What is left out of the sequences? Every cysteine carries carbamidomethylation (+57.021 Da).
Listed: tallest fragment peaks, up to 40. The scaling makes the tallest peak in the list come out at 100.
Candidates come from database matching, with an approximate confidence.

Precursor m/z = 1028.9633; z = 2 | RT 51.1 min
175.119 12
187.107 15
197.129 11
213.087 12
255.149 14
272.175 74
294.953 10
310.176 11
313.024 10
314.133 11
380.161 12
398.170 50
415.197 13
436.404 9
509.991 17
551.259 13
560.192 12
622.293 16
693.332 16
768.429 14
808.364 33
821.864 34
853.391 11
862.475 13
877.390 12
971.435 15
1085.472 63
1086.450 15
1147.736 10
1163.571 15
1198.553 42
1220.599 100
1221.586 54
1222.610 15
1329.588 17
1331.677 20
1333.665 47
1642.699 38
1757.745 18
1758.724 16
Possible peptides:
1) WIDPTDMLNYDAASGTMR, good
Explained intensity: 46% | Cleavages seen: 11 of 17 | Taxon: Homo sapiens | Measured neutral mass: 2055.912 Da | Order taken from the database: W1-I2, P4-D6, S14-M17
Fragment assignments: a2 = 272.18, y10 = 1085.47, y11 = 1198.55, y15 = 1642.70, y15^2 = 821.86, y8 = 808.36, y16 = 1757.75, y12 = 1329.59, y6 = 622.29, y7 = 693.33, y9 = 971.44, y5 = 551.26, b3 = 415.20, internal-DP = 213.09, y1 = 175.12, internal-DPT = 314.13

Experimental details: The sample analysed here came from Homo sapiens. Precursors were fragmented using HCD.